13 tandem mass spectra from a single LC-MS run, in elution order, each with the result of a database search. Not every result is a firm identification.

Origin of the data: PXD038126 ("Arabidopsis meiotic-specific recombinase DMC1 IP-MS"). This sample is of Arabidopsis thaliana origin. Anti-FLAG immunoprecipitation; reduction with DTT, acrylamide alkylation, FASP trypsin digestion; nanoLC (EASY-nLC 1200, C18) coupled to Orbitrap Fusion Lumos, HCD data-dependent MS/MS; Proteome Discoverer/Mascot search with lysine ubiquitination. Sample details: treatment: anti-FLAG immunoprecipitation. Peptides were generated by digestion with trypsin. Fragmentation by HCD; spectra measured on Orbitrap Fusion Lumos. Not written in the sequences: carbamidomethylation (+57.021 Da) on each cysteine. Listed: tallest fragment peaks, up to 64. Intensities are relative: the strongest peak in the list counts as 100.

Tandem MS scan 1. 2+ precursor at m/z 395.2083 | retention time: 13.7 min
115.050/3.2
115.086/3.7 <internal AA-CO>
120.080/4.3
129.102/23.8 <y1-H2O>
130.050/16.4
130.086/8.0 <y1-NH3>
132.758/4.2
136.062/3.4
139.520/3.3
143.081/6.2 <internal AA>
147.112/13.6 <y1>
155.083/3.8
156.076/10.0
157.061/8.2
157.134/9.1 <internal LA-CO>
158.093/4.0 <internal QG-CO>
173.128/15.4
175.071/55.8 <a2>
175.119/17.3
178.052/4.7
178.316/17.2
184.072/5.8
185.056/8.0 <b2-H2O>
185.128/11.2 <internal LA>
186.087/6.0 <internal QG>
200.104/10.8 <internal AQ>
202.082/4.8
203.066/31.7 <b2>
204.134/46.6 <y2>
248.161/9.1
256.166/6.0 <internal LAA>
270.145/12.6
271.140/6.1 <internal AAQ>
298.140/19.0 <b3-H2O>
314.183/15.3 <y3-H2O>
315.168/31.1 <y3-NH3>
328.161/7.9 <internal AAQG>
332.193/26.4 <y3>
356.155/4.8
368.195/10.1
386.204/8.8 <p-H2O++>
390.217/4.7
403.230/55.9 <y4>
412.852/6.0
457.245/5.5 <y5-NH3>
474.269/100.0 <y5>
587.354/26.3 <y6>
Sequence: DSLAAQGK, very high, 99%

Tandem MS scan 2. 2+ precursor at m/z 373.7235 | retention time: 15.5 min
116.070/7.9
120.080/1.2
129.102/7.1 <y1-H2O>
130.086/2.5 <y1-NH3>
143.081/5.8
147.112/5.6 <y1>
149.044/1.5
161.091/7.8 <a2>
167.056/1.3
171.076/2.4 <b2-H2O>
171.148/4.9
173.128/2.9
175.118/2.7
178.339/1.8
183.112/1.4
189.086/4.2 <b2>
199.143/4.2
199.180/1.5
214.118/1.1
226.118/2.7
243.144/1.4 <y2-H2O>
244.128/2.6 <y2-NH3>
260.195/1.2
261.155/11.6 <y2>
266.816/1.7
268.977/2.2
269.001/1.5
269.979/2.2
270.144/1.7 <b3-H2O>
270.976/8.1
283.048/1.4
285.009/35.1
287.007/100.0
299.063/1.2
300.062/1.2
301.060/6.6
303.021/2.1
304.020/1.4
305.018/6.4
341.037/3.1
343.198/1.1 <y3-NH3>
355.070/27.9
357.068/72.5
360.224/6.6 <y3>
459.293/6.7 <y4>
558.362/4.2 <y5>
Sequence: STVVVNK, high, 90%

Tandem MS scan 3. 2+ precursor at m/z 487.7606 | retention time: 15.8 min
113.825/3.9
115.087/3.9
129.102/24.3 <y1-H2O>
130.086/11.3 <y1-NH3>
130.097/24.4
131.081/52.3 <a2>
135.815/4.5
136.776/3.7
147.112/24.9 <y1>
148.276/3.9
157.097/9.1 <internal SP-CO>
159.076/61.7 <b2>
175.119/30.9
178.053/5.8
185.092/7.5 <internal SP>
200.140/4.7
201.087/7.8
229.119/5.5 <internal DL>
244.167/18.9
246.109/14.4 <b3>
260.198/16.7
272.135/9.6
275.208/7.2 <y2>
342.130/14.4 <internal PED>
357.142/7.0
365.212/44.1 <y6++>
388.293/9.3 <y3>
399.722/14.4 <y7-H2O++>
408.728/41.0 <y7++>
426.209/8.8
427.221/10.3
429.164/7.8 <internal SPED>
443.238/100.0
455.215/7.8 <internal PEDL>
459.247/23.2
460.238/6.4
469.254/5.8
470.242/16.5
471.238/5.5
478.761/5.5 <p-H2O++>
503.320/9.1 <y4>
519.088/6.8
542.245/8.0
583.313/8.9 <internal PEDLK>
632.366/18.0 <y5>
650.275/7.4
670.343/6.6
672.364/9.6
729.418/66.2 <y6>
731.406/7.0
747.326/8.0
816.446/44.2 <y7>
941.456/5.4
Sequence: SASPEDLKK, very high, 99%

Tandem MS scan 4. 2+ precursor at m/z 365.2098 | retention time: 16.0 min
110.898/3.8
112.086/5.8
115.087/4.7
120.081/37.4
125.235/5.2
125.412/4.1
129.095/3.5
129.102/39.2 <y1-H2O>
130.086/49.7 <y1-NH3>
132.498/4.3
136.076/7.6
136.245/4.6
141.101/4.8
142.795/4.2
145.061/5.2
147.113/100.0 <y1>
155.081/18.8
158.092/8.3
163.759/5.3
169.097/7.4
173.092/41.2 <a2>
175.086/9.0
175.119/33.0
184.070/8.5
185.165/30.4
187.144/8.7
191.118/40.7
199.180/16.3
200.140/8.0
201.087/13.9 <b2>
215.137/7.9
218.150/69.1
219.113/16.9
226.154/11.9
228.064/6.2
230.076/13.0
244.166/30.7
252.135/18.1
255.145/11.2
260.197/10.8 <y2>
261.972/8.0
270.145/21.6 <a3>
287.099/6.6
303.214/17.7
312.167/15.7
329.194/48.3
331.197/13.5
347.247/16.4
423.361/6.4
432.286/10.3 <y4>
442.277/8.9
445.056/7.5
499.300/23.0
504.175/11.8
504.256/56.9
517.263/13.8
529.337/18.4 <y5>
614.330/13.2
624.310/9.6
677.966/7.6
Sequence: AEPATIK, moderate, 65%; else VIDASPK, very low, 5%
Another sequence also explains some of the peaks.

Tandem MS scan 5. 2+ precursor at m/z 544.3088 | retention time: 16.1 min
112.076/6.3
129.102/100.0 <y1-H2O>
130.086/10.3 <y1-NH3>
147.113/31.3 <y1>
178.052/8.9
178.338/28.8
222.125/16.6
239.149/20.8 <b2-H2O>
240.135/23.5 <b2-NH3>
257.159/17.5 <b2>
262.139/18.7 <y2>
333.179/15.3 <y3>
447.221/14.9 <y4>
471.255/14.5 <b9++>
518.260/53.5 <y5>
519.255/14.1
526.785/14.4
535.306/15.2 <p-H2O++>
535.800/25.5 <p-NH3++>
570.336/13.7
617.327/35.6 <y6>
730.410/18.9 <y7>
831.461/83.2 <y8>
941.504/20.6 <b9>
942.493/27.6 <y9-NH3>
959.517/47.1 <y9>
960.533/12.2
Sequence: KQTLVANADK, very high, 99%

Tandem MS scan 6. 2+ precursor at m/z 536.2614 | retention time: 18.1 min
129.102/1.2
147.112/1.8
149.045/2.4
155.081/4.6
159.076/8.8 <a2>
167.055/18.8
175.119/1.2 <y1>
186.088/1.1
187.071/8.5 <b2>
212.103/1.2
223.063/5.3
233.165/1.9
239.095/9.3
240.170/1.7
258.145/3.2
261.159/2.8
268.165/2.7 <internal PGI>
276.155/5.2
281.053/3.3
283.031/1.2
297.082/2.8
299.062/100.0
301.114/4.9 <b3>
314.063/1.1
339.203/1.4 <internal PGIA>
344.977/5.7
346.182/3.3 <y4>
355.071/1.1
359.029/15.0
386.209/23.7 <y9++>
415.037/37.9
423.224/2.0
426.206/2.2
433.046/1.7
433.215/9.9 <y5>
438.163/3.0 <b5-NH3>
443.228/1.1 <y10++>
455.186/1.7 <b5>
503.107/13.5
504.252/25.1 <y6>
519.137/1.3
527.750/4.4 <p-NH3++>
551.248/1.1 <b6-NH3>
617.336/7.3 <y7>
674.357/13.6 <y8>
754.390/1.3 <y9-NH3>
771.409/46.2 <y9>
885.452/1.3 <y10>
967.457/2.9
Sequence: DANPGIASGGGR, very high, 99%

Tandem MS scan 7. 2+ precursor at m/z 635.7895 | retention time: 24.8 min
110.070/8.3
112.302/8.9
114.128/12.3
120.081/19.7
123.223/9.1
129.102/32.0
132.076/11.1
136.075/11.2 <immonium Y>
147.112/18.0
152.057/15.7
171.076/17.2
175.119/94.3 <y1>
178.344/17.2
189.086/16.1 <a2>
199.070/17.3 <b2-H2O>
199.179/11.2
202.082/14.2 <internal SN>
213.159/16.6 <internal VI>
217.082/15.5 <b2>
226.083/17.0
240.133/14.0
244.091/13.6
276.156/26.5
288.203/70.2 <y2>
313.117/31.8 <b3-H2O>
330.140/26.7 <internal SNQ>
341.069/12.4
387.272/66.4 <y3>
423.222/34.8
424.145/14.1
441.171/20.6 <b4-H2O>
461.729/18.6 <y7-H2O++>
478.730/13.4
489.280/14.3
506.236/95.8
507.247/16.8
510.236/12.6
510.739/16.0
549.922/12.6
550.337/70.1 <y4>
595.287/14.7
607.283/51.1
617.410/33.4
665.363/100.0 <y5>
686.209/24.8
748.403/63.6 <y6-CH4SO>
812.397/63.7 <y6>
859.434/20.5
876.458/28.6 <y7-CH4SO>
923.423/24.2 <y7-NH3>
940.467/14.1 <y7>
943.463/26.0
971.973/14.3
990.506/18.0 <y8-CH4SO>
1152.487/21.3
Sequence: ESNQM[+15.9949]DYVIR, very high, 99%

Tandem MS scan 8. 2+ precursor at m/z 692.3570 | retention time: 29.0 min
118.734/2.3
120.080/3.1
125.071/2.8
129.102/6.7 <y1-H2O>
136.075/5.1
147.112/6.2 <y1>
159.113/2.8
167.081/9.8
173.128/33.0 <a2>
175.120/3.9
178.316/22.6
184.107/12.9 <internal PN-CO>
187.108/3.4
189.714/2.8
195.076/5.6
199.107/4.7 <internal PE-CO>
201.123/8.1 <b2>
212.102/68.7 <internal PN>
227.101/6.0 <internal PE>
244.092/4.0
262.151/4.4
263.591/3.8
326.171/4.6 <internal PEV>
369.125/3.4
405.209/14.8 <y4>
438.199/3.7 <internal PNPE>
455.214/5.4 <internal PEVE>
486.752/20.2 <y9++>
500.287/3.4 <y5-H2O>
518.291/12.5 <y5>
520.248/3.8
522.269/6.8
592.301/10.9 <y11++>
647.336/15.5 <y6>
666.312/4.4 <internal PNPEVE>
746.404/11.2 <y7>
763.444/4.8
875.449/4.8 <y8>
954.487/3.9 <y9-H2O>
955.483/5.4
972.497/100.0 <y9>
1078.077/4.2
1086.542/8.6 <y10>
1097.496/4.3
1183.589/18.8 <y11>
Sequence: TVPNPEVEIGSNK, very high, 99%

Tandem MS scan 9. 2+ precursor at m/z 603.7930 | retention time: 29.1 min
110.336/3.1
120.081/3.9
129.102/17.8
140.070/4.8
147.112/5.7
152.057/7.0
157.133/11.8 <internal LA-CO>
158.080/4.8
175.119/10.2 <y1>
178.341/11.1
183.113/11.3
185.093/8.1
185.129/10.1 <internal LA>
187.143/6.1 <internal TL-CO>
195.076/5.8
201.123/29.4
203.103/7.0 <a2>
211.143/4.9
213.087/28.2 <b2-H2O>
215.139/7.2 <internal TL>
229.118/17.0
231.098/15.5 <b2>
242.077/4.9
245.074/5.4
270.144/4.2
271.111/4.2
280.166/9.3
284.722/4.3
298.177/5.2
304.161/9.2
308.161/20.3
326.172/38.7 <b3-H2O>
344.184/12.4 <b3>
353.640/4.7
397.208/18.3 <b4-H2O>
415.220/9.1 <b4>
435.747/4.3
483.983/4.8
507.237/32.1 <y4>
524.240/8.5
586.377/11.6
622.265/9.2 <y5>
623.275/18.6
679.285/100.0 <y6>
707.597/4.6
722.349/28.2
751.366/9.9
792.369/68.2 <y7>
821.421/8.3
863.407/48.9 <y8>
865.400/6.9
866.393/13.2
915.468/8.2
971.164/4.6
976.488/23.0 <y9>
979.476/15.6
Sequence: ETLALGDSNMR, very high, 99%

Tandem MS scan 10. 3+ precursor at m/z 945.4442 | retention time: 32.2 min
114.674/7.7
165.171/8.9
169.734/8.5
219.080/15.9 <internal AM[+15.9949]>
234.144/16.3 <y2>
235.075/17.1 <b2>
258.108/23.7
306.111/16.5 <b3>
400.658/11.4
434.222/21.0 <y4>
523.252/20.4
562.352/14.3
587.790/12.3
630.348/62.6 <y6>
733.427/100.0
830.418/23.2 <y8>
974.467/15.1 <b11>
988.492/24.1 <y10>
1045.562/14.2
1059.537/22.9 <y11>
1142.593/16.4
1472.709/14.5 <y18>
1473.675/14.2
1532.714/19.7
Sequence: M[+15.9949]SALSSGGPAVAM[+15.9949]VAGGGGGGAASAAEPVAESK, high, 90%

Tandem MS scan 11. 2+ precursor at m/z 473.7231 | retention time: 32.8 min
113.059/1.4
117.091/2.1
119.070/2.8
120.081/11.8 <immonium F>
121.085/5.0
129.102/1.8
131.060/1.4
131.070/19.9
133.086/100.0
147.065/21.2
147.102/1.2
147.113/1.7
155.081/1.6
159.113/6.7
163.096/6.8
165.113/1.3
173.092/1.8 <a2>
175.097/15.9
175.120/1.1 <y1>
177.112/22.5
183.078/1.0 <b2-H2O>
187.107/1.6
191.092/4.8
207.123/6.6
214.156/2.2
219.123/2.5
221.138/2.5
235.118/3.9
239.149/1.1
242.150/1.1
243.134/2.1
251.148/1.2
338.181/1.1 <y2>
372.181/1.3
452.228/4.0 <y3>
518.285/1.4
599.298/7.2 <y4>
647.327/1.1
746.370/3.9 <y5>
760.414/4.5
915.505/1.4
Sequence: EAFFNYR, high, 90%

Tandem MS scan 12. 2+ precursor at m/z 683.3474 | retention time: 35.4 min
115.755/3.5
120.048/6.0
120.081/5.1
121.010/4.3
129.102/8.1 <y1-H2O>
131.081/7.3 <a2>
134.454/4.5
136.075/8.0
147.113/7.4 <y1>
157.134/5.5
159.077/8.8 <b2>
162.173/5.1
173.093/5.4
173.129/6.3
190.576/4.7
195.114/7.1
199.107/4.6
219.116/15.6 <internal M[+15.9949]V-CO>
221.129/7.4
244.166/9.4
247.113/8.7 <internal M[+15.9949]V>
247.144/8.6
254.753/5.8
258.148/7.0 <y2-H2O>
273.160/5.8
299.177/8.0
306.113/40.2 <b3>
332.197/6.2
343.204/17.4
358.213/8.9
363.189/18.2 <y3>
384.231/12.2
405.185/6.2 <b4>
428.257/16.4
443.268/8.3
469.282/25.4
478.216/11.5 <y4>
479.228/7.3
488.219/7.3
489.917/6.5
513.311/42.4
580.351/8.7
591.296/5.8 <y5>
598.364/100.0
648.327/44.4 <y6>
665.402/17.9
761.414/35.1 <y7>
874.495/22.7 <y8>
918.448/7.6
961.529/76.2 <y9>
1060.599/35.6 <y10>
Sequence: SAM[+15.9949]VSIIGLDSEK, very high, 99%

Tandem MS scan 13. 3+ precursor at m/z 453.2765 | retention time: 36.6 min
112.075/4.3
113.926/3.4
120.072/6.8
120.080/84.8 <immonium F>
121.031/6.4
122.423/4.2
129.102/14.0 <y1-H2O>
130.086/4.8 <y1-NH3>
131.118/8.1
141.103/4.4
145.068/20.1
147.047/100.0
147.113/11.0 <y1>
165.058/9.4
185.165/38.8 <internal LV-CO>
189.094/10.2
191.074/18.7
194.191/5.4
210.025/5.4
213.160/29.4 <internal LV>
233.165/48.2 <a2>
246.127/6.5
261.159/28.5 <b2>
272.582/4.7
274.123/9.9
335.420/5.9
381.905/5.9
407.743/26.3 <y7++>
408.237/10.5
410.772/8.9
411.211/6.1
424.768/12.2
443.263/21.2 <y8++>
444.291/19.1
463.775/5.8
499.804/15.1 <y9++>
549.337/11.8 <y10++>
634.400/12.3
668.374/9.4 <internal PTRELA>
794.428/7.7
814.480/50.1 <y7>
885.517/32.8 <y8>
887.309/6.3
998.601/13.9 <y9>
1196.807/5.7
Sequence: FLVLAPTRELAK, high, 90%